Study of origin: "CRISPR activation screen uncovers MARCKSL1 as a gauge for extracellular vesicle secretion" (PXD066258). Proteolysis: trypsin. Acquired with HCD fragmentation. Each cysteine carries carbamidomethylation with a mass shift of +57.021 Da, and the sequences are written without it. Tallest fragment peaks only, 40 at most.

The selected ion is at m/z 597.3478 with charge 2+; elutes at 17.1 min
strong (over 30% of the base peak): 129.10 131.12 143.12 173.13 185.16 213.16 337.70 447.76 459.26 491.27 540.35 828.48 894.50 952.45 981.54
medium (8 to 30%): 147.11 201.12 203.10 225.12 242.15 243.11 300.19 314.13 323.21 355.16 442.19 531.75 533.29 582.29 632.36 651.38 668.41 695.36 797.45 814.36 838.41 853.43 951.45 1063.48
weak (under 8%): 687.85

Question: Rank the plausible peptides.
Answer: LVSPEQPPKAK
P(correct): 99%

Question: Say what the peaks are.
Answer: 540.35 -> y5, 185.16 -> a2, 981.54 -> y9, 129.10 -> y1-H2O, 894.50 -> y8, 447.76 -> y8++, 213.16 -> b2, 491.27 -> y9++, 147.11 -> y1, 201.12 -> y2-NH3, 323.21 -> int. PPK, 668.41 -> y6, 651.38 -> y6-NH3, 797.45 -> y7, 355.16 -> int. PEQ, 300.19 -> b3, 442.19 -> int. SPEQ, 314.13 -> int. SPE

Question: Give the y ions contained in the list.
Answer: y1, y5, y6, y7, y8 and y9.

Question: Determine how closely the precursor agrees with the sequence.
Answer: With a calculated m/z of 597.3481, the error comes to -0.4 ppm.